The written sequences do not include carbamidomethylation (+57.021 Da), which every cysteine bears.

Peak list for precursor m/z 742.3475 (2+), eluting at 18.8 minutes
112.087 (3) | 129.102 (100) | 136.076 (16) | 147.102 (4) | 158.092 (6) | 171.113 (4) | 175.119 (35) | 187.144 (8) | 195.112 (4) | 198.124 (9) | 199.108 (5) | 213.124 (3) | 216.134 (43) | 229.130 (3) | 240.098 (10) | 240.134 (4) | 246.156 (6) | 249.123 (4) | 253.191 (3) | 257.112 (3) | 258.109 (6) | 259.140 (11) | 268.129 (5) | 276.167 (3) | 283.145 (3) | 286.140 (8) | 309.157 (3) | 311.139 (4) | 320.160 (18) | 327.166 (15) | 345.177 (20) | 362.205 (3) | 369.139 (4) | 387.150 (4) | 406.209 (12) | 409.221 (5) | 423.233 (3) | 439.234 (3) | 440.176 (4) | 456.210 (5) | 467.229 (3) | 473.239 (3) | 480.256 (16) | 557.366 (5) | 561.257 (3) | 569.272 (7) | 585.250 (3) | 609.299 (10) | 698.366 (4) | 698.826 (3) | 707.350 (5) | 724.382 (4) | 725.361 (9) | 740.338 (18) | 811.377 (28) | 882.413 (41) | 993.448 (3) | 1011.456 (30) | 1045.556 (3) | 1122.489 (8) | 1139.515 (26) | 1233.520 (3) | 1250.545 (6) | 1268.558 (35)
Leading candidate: SKEQEAAMEAYAR - 99%
Modified residues: none; Formula: C61H98N18O23S; Calculated monoisotopic mass: 1482.6773 Da; Backbone bonds with an ion: 12 of 12; Taxon: Chlamydomonas reinhardtii; Order not fixed by the main ion series: none
Annotated peaks: {"112.09": "imm R-NH3", "136.08": "imm Y", "158.09": "y1-NH3", "175.12": "y1", "198.12": "b2-H2O", "199.11": "b2-NH3", "216.13": "b2", "229.13": "y2-NH3", "240.10": "internal EQ-H2O", "246.16": "y2", "258.11": "internal EQ", "327.17": "b3-H2O", "345.18": "b3", "369.14": "internal EQE-H2O", "387.15": "internal EQE", "409.22": "y3", "456.21": "b4-NH3", "473.24": "b4", "480.26": "y4", "561.26": "y10-H2O++", "585.25": "b5-NH3", "609.30": "y5", "698.83": "y12++", "740.34": "y6", "811.38": "y7", "882.41": "y8", "993.45": "y9-H2O", "1011.46": "y9", "1122.49": "y10-NH3", "1139.52": "y10", "1250.55": "y11-H2O", "1268.56": "y11"}

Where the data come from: Sampled organism(s): Chlamydomonas reinhardtii. Cilia isolated by pH shock deciliation and sucrose gradient; RIPA lysis, acetone precipitation, reduction/alkylation, trypsin digestion in SDC; nano-LC C18 (EASY-nLC1200) on Q Exactive HF-X, DDA top 20 HCD; label-free quantification. The proteins had been digested by trypsin. Fragmentation method: HCD.